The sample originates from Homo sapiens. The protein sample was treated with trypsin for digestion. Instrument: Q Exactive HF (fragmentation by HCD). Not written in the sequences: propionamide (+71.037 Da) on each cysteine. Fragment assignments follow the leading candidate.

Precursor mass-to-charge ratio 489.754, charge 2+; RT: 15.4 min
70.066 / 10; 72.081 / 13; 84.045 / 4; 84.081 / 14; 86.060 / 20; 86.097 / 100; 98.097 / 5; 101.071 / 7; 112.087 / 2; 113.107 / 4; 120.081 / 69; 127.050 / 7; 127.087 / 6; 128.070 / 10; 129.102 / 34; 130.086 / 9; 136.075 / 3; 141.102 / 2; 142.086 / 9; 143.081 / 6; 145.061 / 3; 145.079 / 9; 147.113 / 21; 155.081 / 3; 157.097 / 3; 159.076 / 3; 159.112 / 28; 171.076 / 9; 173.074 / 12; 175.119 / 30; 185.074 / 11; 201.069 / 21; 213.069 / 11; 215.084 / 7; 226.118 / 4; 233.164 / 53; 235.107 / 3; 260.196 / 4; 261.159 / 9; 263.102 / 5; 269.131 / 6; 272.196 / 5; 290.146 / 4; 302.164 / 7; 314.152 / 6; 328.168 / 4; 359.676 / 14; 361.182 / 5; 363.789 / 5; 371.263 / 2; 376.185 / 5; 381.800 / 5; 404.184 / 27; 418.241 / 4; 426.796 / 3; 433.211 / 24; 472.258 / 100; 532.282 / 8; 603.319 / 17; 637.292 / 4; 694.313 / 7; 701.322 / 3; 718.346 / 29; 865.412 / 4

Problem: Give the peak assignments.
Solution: {"175.119": "y1 +R", "290.146": "y2 +D", "418.241": "y3 +K", "532.282": "y4 +N", "603.319": "y5 +A", "302.164": "y5^2", "718.346": "y6 +D", "359.676": "y6^2", "865.412": "y7 +F", "433.211": "y7^2", "261.159": "b2 +LF", "376.185": "b3 +D", "701.322": "y6-NH3", "233.164": "a2", "235.107": "internal FD-CO", "263.102": "internal FD", "84.081": "immonium K-NH3", "86.097": "immonium L/I", "112.087": "immonium R-NH3", "120.081": "immonium F"}

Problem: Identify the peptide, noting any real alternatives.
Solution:
- LFDANKDR - 99%

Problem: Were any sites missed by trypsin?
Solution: Missed cleavages: 1; C-terminal to K6.

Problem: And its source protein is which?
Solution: Glucose-6-phosphate isomerase (GPI, P06744), residues 29 to 36.